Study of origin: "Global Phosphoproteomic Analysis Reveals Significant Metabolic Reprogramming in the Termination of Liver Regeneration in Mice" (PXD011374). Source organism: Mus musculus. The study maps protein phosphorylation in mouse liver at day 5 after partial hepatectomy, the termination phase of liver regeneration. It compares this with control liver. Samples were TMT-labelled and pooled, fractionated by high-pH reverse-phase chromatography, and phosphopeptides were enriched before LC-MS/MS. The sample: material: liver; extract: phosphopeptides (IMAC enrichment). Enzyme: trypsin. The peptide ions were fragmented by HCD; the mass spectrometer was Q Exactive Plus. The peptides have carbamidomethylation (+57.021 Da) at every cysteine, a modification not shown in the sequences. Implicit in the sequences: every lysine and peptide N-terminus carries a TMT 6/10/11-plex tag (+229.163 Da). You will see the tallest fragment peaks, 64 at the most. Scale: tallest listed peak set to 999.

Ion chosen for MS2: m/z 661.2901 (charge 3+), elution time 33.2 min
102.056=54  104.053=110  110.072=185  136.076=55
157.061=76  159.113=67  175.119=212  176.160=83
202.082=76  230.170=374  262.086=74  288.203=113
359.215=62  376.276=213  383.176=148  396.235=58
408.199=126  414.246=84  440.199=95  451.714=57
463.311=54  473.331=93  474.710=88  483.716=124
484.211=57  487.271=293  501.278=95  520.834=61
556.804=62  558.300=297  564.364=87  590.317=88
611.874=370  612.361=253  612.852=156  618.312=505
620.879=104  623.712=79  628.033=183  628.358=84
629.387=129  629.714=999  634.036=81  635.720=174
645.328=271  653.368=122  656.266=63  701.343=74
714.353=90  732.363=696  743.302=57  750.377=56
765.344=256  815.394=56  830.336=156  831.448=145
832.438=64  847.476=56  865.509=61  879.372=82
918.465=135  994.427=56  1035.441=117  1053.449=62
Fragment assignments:
102.056  imm E
104.053  imm M
175.119  y1
202.082  int NS
230.170  intact tag
262.086  int M[Oxidation]N
288.203  y2
359.215  b1
414.246  y4-H3PO4
487.271  b2
501.278  y5-H3PO4
558.300  y6-H3PO4
590.317  a3
618.312  b3
645.328  y7-H3PO4
656.266  y6
701.343  b4-CH4SO
732.363  y8-H3PO4
743.302  y7
765.344  b4
815.394  b5-CH4SO
830.336  y8
918.465  y10-H3PO4
1035.441  b7-H2O
1053.449  b7
Putative peptide: EQMM[Oxidation]NSSVSSGSGS[Phospho]LR (prob. 90%); EQMM[Oxidation]NSSVSSGS[Phospho]GSLR (prob. 10%)
The fragments leave the site open.
Chemical formula: C71[13C]4H130N22[15N]O33PS2
Calculated monoisotopic mass: 1980.8485 Da
Error: -0.0 ppm
Explained intensity: 46%
Cleavages seen: 10 of 15
Source protein: Disks large homolog 1 (Dlg1, Q811D0)
Observed mass: 1980.848 Da
Residues the ladder does not order: N5-S7, G11-S14